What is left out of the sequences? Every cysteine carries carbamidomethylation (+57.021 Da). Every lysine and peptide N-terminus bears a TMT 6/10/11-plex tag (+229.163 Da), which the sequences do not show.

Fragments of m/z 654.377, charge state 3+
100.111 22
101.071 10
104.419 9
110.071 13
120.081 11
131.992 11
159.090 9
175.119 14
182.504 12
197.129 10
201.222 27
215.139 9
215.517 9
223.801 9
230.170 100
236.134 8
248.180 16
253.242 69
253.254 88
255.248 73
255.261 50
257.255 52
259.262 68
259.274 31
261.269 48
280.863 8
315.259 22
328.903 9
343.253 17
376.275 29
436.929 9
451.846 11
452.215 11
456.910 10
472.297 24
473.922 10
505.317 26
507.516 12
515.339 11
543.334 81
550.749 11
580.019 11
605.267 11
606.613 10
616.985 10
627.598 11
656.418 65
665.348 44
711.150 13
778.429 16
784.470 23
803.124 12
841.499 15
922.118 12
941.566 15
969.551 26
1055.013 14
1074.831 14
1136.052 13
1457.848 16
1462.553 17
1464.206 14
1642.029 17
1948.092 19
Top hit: LEALQGQLTLCEK
Reliability: moderate
Not ruled out: LEAIQGQLTLCEK [very weak]
The I/L forms fit the peaks equally well.
Explained peaks for the leading candidate:
101.071,imm Q
230.170,tag ion
315.259,a1
343.253,b1
376.275,y1
472.297,b2
505.317,y2
515.339,a3
543.334,b3
656.418,b4
665.348,y3
778.429,y4
784.470,b5
841.499,b6
941.566,a7
969.551,b7

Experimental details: The sample was sourced from Mytilus galloprovincialis. The sample: material: oocytes; multiplexed conditions: seawater control, DMSO 1.5 M, ethylene glycol 1.5 M, each cryoprotectant with flash freezing or monitored slow freezing; fraction: 6. Cleaved with trypsin. The instrument was LTQ Orbitrap Elite.